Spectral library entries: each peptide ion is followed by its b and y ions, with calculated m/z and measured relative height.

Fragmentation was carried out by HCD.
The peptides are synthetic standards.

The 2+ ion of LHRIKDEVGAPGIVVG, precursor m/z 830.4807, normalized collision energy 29
- 175.108=4 = y2+
- 251.150=7 = b2+
- 274.176=4 = y3+
- 407.251=6 = b3+
- 520.335=3 = b4+
- 541.334=32 = y6+
- 560.317=16 = b10++
- 608.844=6 = b11++
- 612.372=2 = y7+
- 637.354=45 = b12++
- 648.430=6 = b5+
- 669.393=2 = y8+
- 693.896=100 = b13++
- 743.430=97 = b14++
- 763.457=10 = b6+
- 792.965=36 = b15++
- 892.500=6 = b7+
- 991.568=13 = b8+
- 1048.590=7 = b9+
- 1119.627=72 = b10+
- 1273.701=5 = b12+
- 1386.785=9 = b13+
- 1409.811=2 = y14+
- 1485.854=3 = b14+

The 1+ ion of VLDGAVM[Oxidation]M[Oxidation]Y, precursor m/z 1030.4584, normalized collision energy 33
- 182.081=1 = y1+
- 213.160=4 = b2+
- 328.187=6 = b3+
- 329.117=48 = y2+
- 385.208=4 = b4+
- 456.245=31 = b5+
- 476.152=100 = y3+
- 555.314=14 = b6+
- 575.220=13 = y4+
- 702.349=9 = b7+
- 703.279=2 = y6+
- 818.306=2 = y7+
- 849.384=4 = b8+

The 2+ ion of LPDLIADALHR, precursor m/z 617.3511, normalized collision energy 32
- 175.119=15 = y1+
- 211.144=8 = b2+
- 312.178=8 = y2+
- 326.171=71 = b3+
- 341.685=1 = y6++
- 398.227=2 = y7++
- 425.262=6 = y3+
- 439.255=36 = b4+
- 454.769=6 = y8++
- 496.299=27 = y4+
- 512.283=5 = y9++
- 552.339=8 = b5+
- 560.809=88 = y10++
- 611.326=29 = y5+
- 623.376=2 = b6+
- 682.363=100 = y6+
- 738.403=3 = b7+
- 795.447=66 = y7+
- 809.440=2 = b8+
- 908.531=28 = y8+
- 1023.558=47 = y9+
- 1059.583=1 = b10+
- 1120.611=11 = y10+

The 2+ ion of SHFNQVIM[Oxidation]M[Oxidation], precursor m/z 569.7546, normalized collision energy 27
- 166.053=41 = y1+
- 225.098=14 = b2+
- 307.638=2 = b5++
- 313.089=100 = y2+
- 357.172=7 = b6++
- 372.167=9 = b3+
- 413.714=6 = b7++
- 426.173=24 = y3+
- 486.210=6 = b4+
- 487.232=5 = b8++
- 525.241=4 = y4+
- 526.239=1 = y8++
- 614.268=29 = b5+
- 713.337=60 = b6+
- 826.421=58 = b7+
- 914.411=1 = y7+
- 973.456=24 = b8+

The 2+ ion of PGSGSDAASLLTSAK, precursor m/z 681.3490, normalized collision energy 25
- 147.113=67 = y1+
- 155.081=99 = b2+
- 218.150=29 = y2+
- 242.114=46 = b3+
- 299.135=35 = b4+
- 305.182=32 = y3+
- 406.230=66 = y4+
- 501.194=100 = b6+
- 519.314=20 = y5+
- 572.231=21 = b7+
- 632.823=26 = y14++
- 643.268=41 = b8+
- 719.430=42 = y7+
- 790.467=66 = y8+
- 843.384=75 = b10+
- 861.504=89 = y9+
- 956.468=44 = b11+
- 976.531=66 = y10+
- 1063.563=34 = y11+
- 1120.584=59 = y12+
- 1207.616=72 = y13+
- 1264.638=91 = y14+

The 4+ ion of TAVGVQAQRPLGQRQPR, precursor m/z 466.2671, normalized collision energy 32
- 173.092=17 = b2+
- 175.119=3 = y1+
- 272.172=2 = y2+
- 329.182=1 = b4+
- 400.230=1 = y3+
- 412.574=1 = y10+++
- 436.253=1 = y11+++
- 456.257=1 = b9++
- 476.278=3 = y8++
- 478.939=6 = y12+++
- 511.962=8 = y13+++
- 530.966=77 = b15+++
- 530.969=77 = y14+++
- 556.309=1 = b6+
- 563.992=100 = y15+++
- 587.671=18 = y16+++
- 653.865=2 = b13++
- 653.876=2 = y11++
- 717.905=4 = y12++
- 767.440=1 = y13++
- 795.945=3 = b15++
- 795.950=3 = y14++

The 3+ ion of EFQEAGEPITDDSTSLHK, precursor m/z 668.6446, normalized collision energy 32
- 147.113=6 = y1+
- 277.118=5 = b2+
- 284.172=17 = y2+
- 336.687=1 = y6++
- 394.201=2 = y7++
- 397.256=4 = y3+
- 405.177=8 = b3+
- 451.714=2 = y8++
- 484.288=7 = y4+
- 502.238=10 = y9++
- 534.219=3 = b4+
- 558.780=4 = y10++
- 585.336=7 = y5+
- 605.257=3 = b5+
- 607.307=100 = y11++
- 662.278=3 = b6+
- 671.828=2 = y12++
- 672.367=16 = y6+
- 700.339=5 = y13++
- 735.857=8 = y14++
- 787.394=18 = y7+
- 791.321=11 = b7+
- 800.378=3 = y15++
- 864.408=1 = y16++
- 888.373=1 = b8+
- 902.421=30 = y8+
- 1003.469=88 = y9+
- 1116.553=11 = y10+
- 1213.606=42 = y11+
- 1399.670=2 = y13+

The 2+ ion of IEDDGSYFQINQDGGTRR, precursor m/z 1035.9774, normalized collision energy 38
- 175.119=41 = y1+
- 243.134=11 = b2+
- 331.220=3 = y2+
- 358.161=1 = b3+
- 473.188=4 = b4+
- 508.765=4 = y9++
- 546.311=64 = y5+
- 572.794=4 = y10++
- 617.241=4 = b6+
- 646.329=9 = y11++
- 661.338=2 = y6+
- 727.860=5 = y12++
- 771.376=5 = y13++
- 780.305=2 = b7+
- 799.887=100 = y14++
- 857.401=33 = y15++
- 903.439=4 = y8+
- 914.914=10 = y16++
- 979.435=4 = y17++
- 1016.523=2 = y9+
- 1055.432=2 = b9+

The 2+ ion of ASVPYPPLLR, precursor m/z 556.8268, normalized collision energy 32
- 159.076=4 = b2+
- 175.119=3 = y1+
- 258.145=1 = b3+
- 288.203=1 = y2+
- 298.200=57 = y5++
- 355.198=1 = b4+
- 379.732=2 = y6++
- 401.287=1 = y3+
- 428.258=17 = y7++
- 477.792=2 = y8++
- 498.340=11 = y4+
- 595.393=91 = y5+
- 758.456=13 = y6+
- 855.509=100 = y7+
- 954.577=1 = y8+

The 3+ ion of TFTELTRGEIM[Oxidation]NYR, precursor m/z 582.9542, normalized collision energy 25
- 175.119=1 = y1+
- 249.123=13 = b2+
- 350.171=1 = b3+
- 356.676=1 = y5++
- 452.225=1 = y3+
- 479.214=1 = b4+
- 527.759=2 = y8++
- 578.282=6 = y9++
- 599.261=1 = y4+
- 634.824=12 = y10++
- 699.346=16 = y11++
- 712.345=1 = y5+
- 749.870=100 = y12++
- 823.404=4 = y13++
- 898.409=1 = y7+

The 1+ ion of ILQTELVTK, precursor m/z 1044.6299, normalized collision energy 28
- 147.113=2 = y1+
- 227.175=8 = b2+
- 248.160=11 = y2+
- 347.229=19 = y3+
- 355.234=28 = b3+
- 456.282=16 = b4+
- 460.313=57 = y4+
- 585.324=100 = b5+
- 589.356=25 = y5+
- 690.403=38 = y6+
- 698.408=91 = b6+
- 797.477=57 = b7+
- 818.462=28 = y7+
- 898.524=19 = b8+
- 931.546=9 = y8+

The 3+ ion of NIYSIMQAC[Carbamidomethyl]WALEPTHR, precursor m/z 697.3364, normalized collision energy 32
- 175.119=24 = y1+
- 228.134=79 = b2+
- 255.643=3 = y4++
- 312.178=6 = y2+
- 391.198=19 = b3+
- 412.225=2 = y7++
- 413.226=3 = y3+
- 478.230=3 = b4+
- 505.264=2 = y8++
- 510.278=100 = y4+
- 585.280=3 = y9++
- 620.798=7 = y10++
- 639.321=57 = y5+
- 684.828=15 = y11++
- 750.348=34 = y12++
- 752.405=56 = y6+
- 806.890=10 = y13++
- 823.442=60 = y7+
- 850.406=28 = y14++
- 850.413=28 = b7+
- 931.937=51 = y15++
- 1009.521=41 = y8+
- 1169.552=42 = y9+
- 1240.589=42 = y10+
- 1368.648=13 = y11+
- 1499.688=3 = y12+

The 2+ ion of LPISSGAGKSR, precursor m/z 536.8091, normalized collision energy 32
- 175.119=6 = y1+
- 211.144=38 = b2+
- 262.151=3 = y2+
- 324.228=5 = b3+
- 331.683=3 = y7++
- 375.199=8 = y8++
- 411.260=4 = b4+
- 431.741=7 = y9++
- 447.267=5 = y4+
- 480.267=100 = y10++
- 498.292=1 = b5+
- 518.305=4 = y5+
- 575.326=15 = y6+
- 662.358=25 = y7+
- 749.390=77 = y8+
- 862.474=41 = y9+
- 959.527=11 = y10+

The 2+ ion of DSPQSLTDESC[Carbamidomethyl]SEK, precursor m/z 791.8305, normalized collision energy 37
- 147.113=15 = y1+
- 203.066=5 = b2+
- 276.155=8 = y2+
- 300.119=2 = b3+
- 363.187=31 = y3+
- 428.178=7 = b4+
- 515.210=4 = b5+
- 523.218=31 = y4+
- 610.250=51 = y5+
- 690.801=15 = y12++
- 729.341=2 = b7+
- 739.293=47 = y6+
- 854.320=45 = y7+
- 955.367=99 = y8+
- 1068.451=40 = y9+
- 1155.483=100 = y10+
- 1283.542=9 = y11+
- 1380.595=4 = y12+